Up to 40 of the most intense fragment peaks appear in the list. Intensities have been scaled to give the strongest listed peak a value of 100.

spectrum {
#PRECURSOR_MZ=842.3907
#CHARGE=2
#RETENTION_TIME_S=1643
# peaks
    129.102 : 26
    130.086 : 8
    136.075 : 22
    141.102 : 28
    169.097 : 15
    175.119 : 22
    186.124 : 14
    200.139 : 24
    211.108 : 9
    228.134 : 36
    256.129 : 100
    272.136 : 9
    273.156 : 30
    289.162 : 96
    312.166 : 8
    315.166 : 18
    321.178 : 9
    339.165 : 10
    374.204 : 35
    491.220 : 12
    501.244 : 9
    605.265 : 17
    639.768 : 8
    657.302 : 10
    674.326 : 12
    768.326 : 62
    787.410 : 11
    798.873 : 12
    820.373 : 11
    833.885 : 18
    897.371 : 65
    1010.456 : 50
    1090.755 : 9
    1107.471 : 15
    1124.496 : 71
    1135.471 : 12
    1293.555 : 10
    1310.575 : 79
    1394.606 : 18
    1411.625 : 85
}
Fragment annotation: {"175.119": "y1", "289.162": "y2", "491.220": "y4", "605.265": "y5", "768.326": "y6", "897.371": "y7", "1010.456": "y8", "1124.496": "y9", "1310.575": "y10", "1411.625": "y11", "798.873": "y12++", "273.156": "b2", "374.204": "b3", "674.326": "b5", "787.410": "b6", "272.136": "y2-NH3", "1107.471": "y9-NH3", "1293.555": "y10-NH3", "1394.606": "y11-NH3", "256.129": "b2-NH3", "657.302": "b5-NH3", "200.139": "NL-CO internal", "228.134": "NL internal", "136.075": "imm. Y"}
Top hit: SK[Carbamidomethyl]TWNLEYNSDNR
ID confidence: likely, 70%
Competing matches: [Carbamidomethyl]-SKTWNLEYNSDNR, unlikely, 5%
Neutral mass: 1682.767 Da

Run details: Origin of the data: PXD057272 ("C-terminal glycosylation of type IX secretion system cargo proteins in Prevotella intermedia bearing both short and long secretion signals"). This one is from Prevotella intermedia ATCC 25611 = DSM 20706. Sample details: strain: ATCC 25611; medium: brain-heart infusion and tryptic soy broth with hemin, vitamin K and cysteine; time: 24 h growth. Proteins were cut into peptides with trypsin. The measurements were made on Orbitrap Fusion Lumos.